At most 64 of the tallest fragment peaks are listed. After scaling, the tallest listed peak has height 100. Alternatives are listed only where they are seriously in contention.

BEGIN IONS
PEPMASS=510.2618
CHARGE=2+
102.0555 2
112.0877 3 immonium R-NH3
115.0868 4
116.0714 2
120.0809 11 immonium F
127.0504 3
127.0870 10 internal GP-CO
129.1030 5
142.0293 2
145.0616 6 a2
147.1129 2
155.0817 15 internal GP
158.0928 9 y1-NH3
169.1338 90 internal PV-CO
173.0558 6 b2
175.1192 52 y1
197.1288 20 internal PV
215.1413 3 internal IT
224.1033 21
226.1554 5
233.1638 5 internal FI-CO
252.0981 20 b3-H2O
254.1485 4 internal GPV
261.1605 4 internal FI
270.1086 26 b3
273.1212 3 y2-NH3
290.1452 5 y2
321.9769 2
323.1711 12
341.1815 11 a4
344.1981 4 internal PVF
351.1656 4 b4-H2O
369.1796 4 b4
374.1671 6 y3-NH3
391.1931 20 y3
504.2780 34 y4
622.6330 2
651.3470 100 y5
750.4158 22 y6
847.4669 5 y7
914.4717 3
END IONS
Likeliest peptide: DGPVFITDR (confidence 99%)
Mods: none | Formula: C45H70N12O15 | Monoisotopic mass: 1018.5084 Da | Explained intensity: 88% | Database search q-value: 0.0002 | Species: Cupriavidus necator | Precursor neutral mass: 1018.509 Da

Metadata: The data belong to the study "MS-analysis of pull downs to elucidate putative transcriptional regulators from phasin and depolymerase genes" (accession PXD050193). The sample originates from Cupriavidus necator H16. Promoter pull-down assays with crude protein extracts of a Ralstonia eutropha (Cupriavidus necator) H16-derived PHA copolymer-producing strain were used to find putative transcriptional regulators of the phasin gene phaP1 and the depolymerase genes phaZ3 and phaZ5. Extracts came from the growth phase (24 h, basal PHA) and the PHA-accumulation phase (72 h) on canola oil. Recorded for this sample: strain: Re2058/pCB113 (derived from H16); material: promoter pull-down eluate from crude protein extract; medium: mineral salts medium with canola oil and urea; treatment: promoter DNA pull-down. The sample was digested using trypsin. MS used: Q Exactive HF. Fragment m/z values are singly charged equivalents where a charge could be assigned, and as recorded otherwise.